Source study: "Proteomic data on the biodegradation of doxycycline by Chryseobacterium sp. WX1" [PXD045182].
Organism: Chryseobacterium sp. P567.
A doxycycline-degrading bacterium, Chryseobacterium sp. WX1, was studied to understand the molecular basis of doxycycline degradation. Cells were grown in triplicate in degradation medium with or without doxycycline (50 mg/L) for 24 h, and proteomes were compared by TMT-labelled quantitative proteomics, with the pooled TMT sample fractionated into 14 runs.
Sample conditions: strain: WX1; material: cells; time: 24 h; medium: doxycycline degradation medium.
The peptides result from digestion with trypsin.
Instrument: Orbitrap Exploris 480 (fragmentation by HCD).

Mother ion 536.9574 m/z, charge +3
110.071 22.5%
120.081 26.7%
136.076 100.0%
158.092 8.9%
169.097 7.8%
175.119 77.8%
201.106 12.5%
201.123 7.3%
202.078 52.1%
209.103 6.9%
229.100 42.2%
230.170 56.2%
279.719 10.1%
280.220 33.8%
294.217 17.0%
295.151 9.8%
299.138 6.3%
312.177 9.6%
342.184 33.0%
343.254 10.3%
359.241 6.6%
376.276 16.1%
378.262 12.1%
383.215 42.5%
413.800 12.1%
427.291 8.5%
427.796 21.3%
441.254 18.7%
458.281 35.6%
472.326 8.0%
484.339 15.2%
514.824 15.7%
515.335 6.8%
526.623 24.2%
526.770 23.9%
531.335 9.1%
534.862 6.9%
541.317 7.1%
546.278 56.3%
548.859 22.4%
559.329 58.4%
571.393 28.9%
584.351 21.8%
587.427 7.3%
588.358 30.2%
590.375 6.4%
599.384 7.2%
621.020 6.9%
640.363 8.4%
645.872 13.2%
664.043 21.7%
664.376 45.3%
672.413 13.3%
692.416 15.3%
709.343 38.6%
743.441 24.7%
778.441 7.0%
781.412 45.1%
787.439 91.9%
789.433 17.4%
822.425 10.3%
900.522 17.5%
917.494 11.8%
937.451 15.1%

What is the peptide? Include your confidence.
(tmt)-IDTIDLYYAHR
P(correct): 99%

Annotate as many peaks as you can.
* 136.076 = immonium Y
* 787.439 = b5
* 175.119 = y1
* 559.329 = b3
* 546.278 = y4
* 230.170 = cleaved tag
* 383.215 = y3
* 709.343 = y5
* 458.281 = b2
* 110.071 = immonium H
* 900.522 = b6
* 937.451 = y7
* 672.413 = b4
* 343.254 = b1
* 822.425 = y6
* 295.151 = y2-NH3
* 312.177 = y2
* 531.335 = a3
* 158.092 = y1-NH3
* 541.317 = b3-H2O
* 209.103 = internal AH

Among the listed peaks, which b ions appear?
b1, b2, b3, b4, b5 and b6.

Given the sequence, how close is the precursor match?
The expected m/z is 536.9576, making the error -0.4 ppm.

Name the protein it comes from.
Aldo/keto reductase (AOB46_01210, A0A0N0IXZ9, Chryseobacterium indologenes), residues 121 to 131; the same sequence is also encoded elsewhere (other genes: 2).